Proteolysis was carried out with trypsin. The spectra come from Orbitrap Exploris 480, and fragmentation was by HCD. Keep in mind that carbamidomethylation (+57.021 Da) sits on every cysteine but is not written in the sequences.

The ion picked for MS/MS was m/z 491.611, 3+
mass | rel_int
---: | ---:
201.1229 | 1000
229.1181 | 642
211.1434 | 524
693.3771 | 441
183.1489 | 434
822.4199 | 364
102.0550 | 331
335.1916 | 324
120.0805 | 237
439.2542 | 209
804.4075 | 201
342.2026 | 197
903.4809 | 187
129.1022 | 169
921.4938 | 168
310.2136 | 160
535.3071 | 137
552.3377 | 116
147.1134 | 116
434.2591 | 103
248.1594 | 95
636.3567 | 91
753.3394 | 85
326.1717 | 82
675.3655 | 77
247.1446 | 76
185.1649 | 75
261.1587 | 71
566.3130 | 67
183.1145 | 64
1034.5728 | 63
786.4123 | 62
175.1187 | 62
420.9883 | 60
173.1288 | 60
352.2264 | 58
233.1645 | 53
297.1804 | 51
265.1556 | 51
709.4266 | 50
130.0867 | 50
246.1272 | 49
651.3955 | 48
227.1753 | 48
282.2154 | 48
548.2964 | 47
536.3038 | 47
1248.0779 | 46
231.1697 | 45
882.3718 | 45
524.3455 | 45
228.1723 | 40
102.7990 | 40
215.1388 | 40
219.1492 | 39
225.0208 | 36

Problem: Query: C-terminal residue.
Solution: The residue is lysine (K).

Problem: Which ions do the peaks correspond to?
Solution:
* 147.11 = y1
* 248.16 = y2
* 335.19 = y3
* 434.26 = y4
* 535.31 = y5
* 636.36 = y6
* 693.38 = y7
* 822.42 = y8
* 921.49 = y9
* 1034.57 = y10
* 566.31 = y11^2
* 229.12 = b2
* 342.20 = b3
* 439.25 = b4
* 552.34 = b5
* 129.10 = y1-H2O
* 130.09 = y1-NH3
* 675.37 = y7-H2O
* 804.41 = y8-H2O
* 903.48 = y9-H2O
* 201.12 = a2
* 524.35 = a5
* 183.15 = int LP-CO
* 211.14 = int LP
* 227.18 = int LL
* 310.21 = int PLV
* 102.06 = immonium E

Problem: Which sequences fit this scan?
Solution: DLLPLVEGTTVSTK (confidence 99%)

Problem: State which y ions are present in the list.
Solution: y1, y2, y3, y4, y5, y6, y7, y8, y9, y10 and y11.